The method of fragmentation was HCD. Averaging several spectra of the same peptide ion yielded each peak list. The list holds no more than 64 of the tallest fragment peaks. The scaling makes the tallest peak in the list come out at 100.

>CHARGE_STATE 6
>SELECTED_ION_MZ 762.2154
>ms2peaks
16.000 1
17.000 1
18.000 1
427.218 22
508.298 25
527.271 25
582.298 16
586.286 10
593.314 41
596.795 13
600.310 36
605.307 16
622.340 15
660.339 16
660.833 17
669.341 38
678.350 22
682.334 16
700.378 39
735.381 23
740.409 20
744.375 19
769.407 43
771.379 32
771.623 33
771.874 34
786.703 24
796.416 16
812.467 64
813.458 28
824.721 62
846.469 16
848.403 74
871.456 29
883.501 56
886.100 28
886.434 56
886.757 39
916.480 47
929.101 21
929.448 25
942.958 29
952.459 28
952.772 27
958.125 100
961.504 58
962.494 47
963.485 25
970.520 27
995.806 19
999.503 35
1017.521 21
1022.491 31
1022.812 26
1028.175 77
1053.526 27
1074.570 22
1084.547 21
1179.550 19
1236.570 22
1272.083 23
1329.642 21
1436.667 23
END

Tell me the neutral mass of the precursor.
It comes to 4567.249 Da, via (m/z − 1.00728) × 6.

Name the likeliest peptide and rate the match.
VRQDTVLASNTSTIPISELANALERPENFC[Carbamidomethyl]GMHFFNPVHR
Probability correct: 99%

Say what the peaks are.
int(PISE) at 427.218, y(4) at 508.298, y(8)^2 at 527.271, b(5)-H2O at 582.298, b(11)^2 at 593.314, b(5) at 600.310, y(5)-NH3 at 605.307, y(5) at 622.340, b(13)-H2O^2 at 678.350, y(16)^3 at 682.334, b(14)-NH3^2 at 735.381, y(6) at 769.407, y(19)^3 at 786.703, b(7) at 812.467, b(7)+i at 813.458, y(20)^3 at 824.721, y(21)^3 at 848.403, b(8) at 883.501, y(22)^3 at 886.100, y(22)^3+i at 886.434, y(22)^3+2i at 886.757, y(7) at 916.480, y(23)^3 at 929.101, y(23)^3+i at 929.448, y(24)^3 at 958.125, b(9) at 970.520, y(25)^3 at 995.806, y(26)^3 at 1028.175, y(8) at 1053.526, b(10) at 1084.547, y(19)^2 at 1179.550, y(20)^2 at 1236.570, y(21)^2 at 1272.083, y(24)^2 at 1436.667

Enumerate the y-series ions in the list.
y4, y5, y6, y7, y8, y16, y19, y20, y21, y22, y23, y24, y25 and y26.

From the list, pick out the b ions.
b5, b7, b8, b9, b10 and b11.

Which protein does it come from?
Fatty acid oxidation complex subunit alpha (fadB, P21177), residues 418 to 457.